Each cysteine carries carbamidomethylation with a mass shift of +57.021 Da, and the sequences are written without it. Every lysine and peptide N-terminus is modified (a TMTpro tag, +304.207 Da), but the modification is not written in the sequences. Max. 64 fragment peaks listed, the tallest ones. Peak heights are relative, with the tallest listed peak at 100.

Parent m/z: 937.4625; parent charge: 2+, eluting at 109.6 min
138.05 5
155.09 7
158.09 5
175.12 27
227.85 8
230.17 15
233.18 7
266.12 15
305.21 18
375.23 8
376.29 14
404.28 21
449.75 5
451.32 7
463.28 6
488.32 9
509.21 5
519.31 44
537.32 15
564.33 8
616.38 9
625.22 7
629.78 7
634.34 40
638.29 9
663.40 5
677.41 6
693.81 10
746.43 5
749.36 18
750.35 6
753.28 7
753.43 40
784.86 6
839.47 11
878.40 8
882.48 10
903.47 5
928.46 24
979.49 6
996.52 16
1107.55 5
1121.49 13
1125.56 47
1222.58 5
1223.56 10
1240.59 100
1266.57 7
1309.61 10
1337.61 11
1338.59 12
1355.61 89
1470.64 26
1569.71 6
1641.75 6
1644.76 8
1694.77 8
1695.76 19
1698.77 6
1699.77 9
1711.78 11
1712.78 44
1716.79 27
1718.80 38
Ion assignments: y1 (175.12), y3 (375.23), y4 (488.32), y5 (616.38), y6 (753.43), y7 (882.48), y8 (996.52), y9 (1125.56), y10 (1240.59), y11 (1355.61), y12 (1470.64), b1 (404.28), b2 (519.31), b3 (634.34), b4 (749.36), b5 (878.40), b7 (1121.49), b8^2 (629.78), b9^2 (693.81), b10^2 (750.35), y1-NH3 (158.09), y8-NH3 (979.49), y9-H2O (1107.55), y10-H2O (1222.58), y10-NH3 (1223.56), y11-H2O (1337.61), y11-NH3 (1338.59), b11-H2O^2 (784.86), a1 (376.29), precursor-H2O^2 (928.46), HQ internal (266.12), NEHQ internal (509.21), intact tag (305.21)
Proposed sequence: VDN(deam)DENEHQLSLR - confident
Backbone bonds with an ion: 11 of 12; Protein: Nucleophosmin (NPM1, P06748); Neutral mass: 1872.910 Da; Residues the ladder does not order: S11-L12

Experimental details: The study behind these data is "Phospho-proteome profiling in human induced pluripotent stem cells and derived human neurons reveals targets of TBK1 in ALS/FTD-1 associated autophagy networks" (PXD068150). Organism(s): Homo sapiens. Sample conditions: method: TMTpro 18-plex, Orbitrap HCD MS2. The enzyme used for digestion was trypsin. Spectra were acquired by HCD fragmentation.